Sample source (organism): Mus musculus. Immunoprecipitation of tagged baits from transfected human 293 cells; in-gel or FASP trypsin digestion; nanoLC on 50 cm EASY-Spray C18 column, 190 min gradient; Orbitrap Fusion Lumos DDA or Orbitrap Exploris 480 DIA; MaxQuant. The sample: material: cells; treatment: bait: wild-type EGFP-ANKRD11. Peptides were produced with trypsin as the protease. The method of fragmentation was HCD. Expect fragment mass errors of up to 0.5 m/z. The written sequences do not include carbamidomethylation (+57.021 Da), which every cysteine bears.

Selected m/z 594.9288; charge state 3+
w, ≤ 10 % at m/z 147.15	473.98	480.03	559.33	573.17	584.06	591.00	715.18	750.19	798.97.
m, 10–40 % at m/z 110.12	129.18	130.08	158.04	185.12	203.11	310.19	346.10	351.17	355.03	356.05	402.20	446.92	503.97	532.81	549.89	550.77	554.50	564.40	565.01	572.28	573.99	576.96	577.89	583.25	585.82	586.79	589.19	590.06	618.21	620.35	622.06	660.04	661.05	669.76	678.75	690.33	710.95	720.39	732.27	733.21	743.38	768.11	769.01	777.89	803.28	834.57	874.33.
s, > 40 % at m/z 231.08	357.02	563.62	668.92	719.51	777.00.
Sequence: DDDTPLHDAANNGHYK
Match confidence: 99%
Mods: none
Chemical formula: C74H107N23O29
Theoretical neutral mass: 1781.7605 Da
Precursor error: +2.3 ppm
Intensity explained: 41%
Organism: Mus musculus
Observed mass: 1781.765 Da
Stretches of unproven order: T4-P5, H7-D8, G13-H14, Y15-K16
Peak identities: [(310.19, "y2"), (503.97, "y4"), (618.21, "y5"), (732.27, "y6"), (803.28, "y7"), (402.20, "y7++"), (874.33, "y8"), (563.62, "y10++"), (620.35, "y11++"), (719.51, "y13++"), (777.00, "y14++"), (834.57, "y15++"), (231.08, "b2"), (346.10, "b3"), (583.25, "b11++"), (715.18, "y6-NH3"), (446.92, "y3 or b4"), (668.92, "y12++ or b13++")]